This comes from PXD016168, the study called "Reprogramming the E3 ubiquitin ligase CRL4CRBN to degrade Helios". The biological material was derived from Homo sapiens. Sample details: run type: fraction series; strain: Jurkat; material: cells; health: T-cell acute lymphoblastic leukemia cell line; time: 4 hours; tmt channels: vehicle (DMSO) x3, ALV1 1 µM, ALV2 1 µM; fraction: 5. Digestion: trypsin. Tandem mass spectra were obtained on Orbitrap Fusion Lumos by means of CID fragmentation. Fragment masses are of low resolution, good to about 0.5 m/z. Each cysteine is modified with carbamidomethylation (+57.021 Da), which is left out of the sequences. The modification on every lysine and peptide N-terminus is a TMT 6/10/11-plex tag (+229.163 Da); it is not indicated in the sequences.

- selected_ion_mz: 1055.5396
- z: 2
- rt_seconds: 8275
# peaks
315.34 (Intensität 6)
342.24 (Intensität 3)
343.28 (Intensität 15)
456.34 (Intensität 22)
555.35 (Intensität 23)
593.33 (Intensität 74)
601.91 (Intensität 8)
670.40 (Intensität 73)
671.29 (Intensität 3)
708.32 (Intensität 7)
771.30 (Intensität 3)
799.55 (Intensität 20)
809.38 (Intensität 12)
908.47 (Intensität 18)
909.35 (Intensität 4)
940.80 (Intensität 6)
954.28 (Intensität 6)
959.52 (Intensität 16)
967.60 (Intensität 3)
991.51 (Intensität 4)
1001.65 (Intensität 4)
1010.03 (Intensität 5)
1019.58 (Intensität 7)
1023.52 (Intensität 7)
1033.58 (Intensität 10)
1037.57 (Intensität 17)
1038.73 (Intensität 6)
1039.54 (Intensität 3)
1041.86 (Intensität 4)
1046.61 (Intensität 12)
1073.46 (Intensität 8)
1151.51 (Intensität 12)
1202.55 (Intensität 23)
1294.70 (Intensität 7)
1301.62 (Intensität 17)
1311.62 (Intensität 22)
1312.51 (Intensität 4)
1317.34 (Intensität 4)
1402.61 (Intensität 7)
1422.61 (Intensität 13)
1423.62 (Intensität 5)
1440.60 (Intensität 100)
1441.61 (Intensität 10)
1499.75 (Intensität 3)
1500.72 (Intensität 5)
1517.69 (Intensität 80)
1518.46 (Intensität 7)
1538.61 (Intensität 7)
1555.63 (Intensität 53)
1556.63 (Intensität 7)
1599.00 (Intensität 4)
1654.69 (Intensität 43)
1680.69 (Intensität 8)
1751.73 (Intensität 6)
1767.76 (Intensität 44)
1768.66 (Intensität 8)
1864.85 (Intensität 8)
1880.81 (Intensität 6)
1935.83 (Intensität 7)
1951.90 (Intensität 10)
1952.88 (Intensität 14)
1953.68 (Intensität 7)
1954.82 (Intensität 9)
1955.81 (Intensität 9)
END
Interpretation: ILVDECNEVTDYAIAR
P(correct): 99%
PTMs: only the fixed ones; Intensity explained: 86%; Protein: DNA replication licensing factor MCM6 (MCM6, Q14566); Specificity: one end was not made by the enzyme
Fragment assignments:
m/z 315.34: a(1)
m/z 342.24: y(3)-17
m/z 343.28: b(1)
m/z 456.34: b(2)
m/z 555.35: b(3)
m/z 593.33: y(5)
m/z 670.40: b(4)
m/z 671.29: b(4) isotope
m/z 708.32: y(6)
m/z 771.30: a(5)
m/z 799.55: b(5)
m/z 809.38: y(7)
m/z 908.47: y(8)
m/z 909.35: y(8) isotope
m/z 959.52: b(6)
m/z 1019.58: y(9)-18
m/z 1037.57: y(9)
m/z 1038.73: y(9) isotope
m/z 1046.61: prec-18^2+
m/z 1073.46: b(7)
m/z 1151.51: y(10)
m/z 1202.55: b(8)
m/z 1301.62: b(9)
m/z 1311.62: y(11)
m/z 1312.51: y(11) isotope
m/z 1402.61: b(10)
m/z 1422.61: y(12)-18
m/z 1440.60: y(12)
m/z 1441.61: y(12) isotope
m/z 1499.75: b(11)-18
m/z 1500.72: b(11)-17
m/z 1517.69: b(11)
m/z 1538.61: y(13)-17
m/z 1555.63: y(13)
m/z 1556.63: y(13) isotope
m/z 1654.69: y(14)
m/z 1680.69: b(12)
m/z 1751.73: b(13)
m/z 1767.76: y(15)
m/z 1768.66: y(15) isotope
m/z 1864.85: b(14)
m/z 1935.83: b(15)